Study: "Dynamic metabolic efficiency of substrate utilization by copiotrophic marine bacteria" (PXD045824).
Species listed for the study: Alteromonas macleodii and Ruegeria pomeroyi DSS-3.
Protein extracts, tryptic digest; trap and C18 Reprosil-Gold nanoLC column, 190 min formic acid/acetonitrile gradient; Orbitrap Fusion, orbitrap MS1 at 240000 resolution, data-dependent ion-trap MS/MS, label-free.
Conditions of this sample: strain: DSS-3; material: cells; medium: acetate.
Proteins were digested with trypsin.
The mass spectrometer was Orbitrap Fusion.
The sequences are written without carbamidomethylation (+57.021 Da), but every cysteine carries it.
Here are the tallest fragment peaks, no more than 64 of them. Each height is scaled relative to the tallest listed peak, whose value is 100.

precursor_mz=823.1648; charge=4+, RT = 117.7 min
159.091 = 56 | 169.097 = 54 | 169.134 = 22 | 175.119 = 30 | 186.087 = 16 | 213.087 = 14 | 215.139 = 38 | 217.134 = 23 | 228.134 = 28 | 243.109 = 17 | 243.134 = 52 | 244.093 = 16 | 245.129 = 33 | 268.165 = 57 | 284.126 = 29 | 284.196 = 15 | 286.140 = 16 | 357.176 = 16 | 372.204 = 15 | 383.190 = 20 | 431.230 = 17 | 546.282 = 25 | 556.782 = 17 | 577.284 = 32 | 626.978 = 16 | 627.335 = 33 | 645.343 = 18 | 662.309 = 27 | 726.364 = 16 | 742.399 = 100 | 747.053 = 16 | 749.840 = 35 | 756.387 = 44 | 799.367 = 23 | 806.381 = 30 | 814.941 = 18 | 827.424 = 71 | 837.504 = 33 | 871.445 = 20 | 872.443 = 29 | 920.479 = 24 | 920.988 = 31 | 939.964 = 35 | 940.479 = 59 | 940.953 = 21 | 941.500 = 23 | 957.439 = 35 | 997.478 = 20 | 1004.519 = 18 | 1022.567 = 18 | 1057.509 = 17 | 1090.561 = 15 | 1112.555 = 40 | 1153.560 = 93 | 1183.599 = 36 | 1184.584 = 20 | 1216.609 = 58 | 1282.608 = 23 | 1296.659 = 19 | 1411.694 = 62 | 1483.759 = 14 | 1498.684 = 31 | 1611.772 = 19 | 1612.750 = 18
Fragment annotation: 175.119 = y1 | 662.309 = y6 | 799.367 = y7 | 957.439 = y9 | 1153.560 = y11 | 577.284 = y11^2 | 1282.608 = y12 | 1498.684 = y14 | 749.840 = y14^2 | 1611.772 = y15 | 806.381 = y15^2 | 939.964 = y18^2 | 626.978 = y18^3 | 997.478 = y19^2 | 756.387 = b6 | 827.424 = b7 | 1112.555 = b10 | 556.782 = b10^2 | 1183.599 = b11 | 1411.694 = b13 | 1004.519 = b19^2 | 169.097 = internal PA | 213.087 = internal DP | 215.139 = internal LE-CO | 243.134 = internal LE | 244.093 = internal GDA | 268.165 = internal PAV | 284.126 = internal DPA | 284.196 = internal AVL | 286.140 = internal LGD | 357.176 = internal ALGD | 383.190 = internal DPAV
ID: EREVLEALGDALDPAVLSEEPVSAHTSSPDR - probable
Modifications: none
Formula: C139H225N39O53
Theoretical neutral mass: 3288.6110 Da
Mass error: +5.8 ppm
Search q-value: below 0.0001
From protein: Oligopeptide/dipeptide uptake family ABC transporter, periplasmic substrate-binding protein (yejA, Q5LMM6)
Residues: 408-438
Measured neutral mass: 3288.630 Da